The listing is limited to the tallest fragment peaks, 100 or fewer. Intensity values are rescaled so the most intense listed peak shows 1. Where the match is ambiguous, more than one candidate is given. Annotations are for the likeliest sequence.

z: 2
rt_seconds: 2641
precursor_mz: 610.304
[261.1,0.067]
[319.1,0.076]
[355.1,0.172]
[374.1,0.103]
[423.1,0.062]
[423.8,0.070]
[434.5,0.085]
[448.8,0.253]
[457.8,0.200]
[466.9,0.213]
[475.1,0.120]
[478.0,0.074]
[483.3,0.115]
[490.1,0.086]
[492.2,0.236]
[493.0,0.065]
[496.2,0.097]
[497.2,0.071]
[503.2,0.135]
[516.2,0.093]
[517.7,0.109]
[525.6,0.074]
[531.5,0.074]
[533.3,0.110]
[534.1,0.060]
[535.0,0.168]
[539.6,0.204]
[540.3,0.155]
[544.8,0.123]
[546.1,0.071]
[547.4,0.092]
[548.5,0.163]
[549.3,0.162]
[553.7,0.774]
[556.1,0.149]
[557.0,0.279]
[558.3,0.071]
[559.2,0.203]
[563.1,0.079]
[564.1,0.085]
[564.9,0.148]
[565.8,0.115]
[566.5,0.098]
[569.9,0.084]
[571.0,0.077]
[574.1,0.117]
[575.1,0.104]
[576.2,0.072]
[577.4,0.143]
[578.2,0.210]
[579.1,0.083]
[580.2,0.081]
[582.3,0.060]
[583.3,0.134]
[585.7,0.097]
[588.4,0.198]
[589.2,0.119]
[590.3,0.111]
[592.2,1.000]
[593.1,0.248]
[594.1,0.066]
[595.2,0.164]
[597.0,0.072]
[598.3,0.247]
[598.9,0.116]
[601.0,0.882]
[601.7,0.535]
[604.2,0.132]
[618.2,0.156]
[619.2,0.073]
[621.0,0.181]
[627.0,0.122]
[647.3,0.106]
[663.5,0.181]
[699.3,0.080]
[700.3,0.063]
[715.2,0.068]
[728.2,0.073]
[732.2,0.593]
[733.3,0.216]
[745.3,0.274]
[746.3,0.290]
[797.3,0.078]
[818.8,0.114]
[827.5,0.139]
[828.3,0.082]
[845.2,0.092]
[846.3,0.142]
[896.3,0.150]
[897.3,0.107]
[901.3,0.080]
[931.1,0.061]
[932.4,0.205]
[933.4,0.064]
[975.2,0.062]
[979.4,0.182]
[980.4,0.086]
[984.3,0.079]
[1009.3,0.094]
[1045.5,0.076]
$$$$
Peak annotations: 601.0 parent-18^2; 553.7 y10^2; 745.3 y7; 846.3 y8; 475.1 b4; 374.1 b3; 1009.3 y9; 901.3 b8; 1045.5 b10; 319.1 y3; 423.8 y8^2
Candidate sequences: {"LPM[+31.9898]TPITDSGR": 0.90}
Modifications: dioxidation on M3 | Chemical formula: C50H86N14O19S | Explained intensity: 17% | From protein: 4-hydroxy-tetrahydrodipicolinate synthase (dapA, P63944) | Neutral mass: 1218.593 Da | Order not fixed by the main ion series: P5-D8, S9-G10

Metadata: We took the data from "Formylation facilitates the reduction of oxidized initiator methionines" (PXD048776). Source species: Escherichia coli. The sample: method: C18 nanoLC, Orbitrap Fusion Lumos, positive mode, DDA CID. The enzyme used for digestion was trypsin. Note that fragmentation was by CID. The fragment scans are low resolution (about ±0.5 m/z).